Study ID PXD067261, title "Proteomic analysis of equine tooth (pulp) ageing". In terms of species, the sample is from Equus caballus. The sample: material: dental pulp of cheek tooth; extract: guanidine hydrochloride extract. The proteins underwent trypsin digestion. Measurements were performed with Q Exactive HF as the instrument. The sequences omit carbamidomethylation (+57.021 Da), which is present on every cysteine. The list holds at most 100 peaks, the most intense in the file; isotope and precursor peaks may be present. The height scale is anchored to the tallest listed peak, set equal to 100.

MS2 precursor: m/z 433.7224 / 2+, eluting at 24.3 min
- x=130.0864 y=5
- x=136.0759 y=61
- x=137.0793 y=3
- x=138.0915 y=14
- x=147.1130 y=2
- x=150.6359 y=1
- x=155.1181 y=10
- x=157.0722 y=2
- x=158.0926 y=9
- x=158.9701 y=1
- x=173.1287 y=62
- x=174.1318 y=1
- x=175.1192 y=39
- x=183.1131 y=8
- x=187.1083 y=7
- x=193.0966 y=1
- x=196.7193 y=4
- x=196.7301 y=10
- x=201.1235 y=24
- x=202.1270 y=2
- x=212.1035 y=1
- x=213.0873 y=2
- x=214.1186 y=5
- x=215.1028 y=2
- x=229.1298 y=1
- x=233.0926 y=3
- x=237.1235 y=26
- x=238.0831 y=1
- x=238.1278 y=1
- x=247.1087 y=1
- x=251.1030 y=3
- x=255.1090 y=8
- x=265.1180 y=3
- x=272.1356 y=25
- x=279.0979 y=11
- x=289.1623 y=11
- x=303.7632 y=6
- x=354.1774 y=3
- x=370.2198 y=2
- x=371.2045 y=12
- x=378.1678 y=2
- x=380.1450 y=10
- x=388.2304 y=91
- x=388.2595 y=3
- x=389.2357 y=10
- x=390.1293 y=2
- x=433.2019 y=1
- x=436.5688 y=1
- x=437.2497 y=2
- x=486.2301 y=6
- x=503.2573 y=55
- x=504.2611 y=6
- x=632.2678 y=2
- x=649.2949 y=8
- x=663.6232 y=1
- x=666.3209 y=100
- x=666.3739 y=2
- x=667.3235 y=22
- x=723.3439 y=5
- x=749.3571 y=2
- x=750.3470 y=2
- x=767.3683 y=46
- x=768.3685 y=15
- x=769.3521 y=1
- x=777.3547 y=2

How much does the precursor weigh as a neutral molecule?
865.430 Da [(m/z − 1.00728) × 2].

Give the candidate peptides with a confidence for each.
- VTYDVNR (confident, 99%)

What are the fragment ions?
136.0759 immonium Y
137.0793 immonium Y isotope
158.0926 y1-NH3
173.1287 a2
174.1318 a2 isotope
175.1192 y1
183.1131 b2-H2O
187.1083 int(DV-CO)
201.1235 b2
202.1270 b2 isotope
214.1186 int(VN)
215.1028 int(DV)
237.1235 int(TY-CO)
238.1278 int(TY-CO) isotope
247.1087 int(TY-H2O)
251.1030 int(YD-CO)
265.1180 int(TY)
272.1356 y2-NH3
279.0979 int(YD)
289.1623 y2
370.2198 y3-H2O
371.2045 y3-NH3
378.1678 int(YDV)
380.1450 int(TYD)
388.2304 y3
389.2357 y3 isotope
486.2301 y4-NH3
503.2573 y4
504.2611 y4 isotope
649.2949 y5-NH3
666.3209 y5
667.3235 y5 isotope
749.3571 y6-H2O
750.3470 y6-NH3
767.3683 y6
768.3685 y6 isotope